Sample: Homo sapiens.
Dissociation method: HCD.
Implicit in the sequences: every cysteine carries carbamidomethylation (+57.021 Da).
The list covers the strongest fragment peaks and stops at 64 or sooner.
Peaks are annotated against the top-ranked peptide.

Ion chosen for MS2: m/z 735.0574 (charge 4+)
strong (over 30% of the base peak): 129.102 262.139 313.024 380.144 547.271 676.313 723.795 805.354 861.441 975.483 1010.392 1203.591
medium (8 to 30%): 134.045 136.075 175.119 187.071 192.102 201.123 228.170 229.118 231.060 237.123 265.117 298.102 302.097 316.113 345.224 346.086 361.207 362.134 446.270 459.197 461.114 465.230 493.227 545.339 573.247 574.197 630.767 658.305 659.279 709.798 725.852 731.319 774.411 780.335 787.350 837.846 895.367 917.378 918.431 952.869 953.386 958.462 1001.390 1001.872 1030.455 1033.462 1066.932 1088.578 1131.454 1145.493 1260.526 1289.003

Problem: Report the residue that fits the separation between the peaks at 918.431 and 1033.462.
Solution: Taking the difference yields 115.031, in agreement with aspartate (D), residue mass 115.027.

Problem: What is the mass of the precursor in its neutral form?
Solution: 2936.200 Da, obtained as 4 × (m/z − 1.00728).

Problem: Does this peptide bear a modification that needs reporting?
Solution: No reportable modification.

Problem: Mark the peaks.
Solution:
134.045	y(1)
262.139	y(2)
361.207	y(3)
547.271	y(5)
676.313	y(6)
805.354	y(7)
918.431	y(8)
1033.462	y(9)
129.102	b(2)++
731.319	b(6)
917.378	b(8)
459.197	b(8)++
1030.455	b(9)
1145.493	b(10)
573.247	b(10)++
1260.526	b(11)
630.767	b(11)++
659.279	b(12)++
723.795	b(13)++
780.335	b(14)++
837.846	b(15)++
895.367	b(16)++
952.869	b(17)++
1010.392	b(18)++
1066.932	b(19)++
1131.454	b(20)++
1289.003	b(23)++
658.305	y(6)-H2O
787.350	y(7)-H2O
1001.390	b(18)-H2O++
1001.872	b(18)-NH3++
187.071	int. GE
201.123	int. ID-CO
228.170	int. VK
229.118	int. ID
231.060	int. DD
298.102	int. EEG-H2O
302.097	int. DGE
316.113	int. EEG
346.086	int. DDD
461.114	int. DDDD

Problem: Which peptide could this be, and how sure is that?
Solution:
1. KKEDDDGEIDDGEIDDDDLEEGEVKD (confident)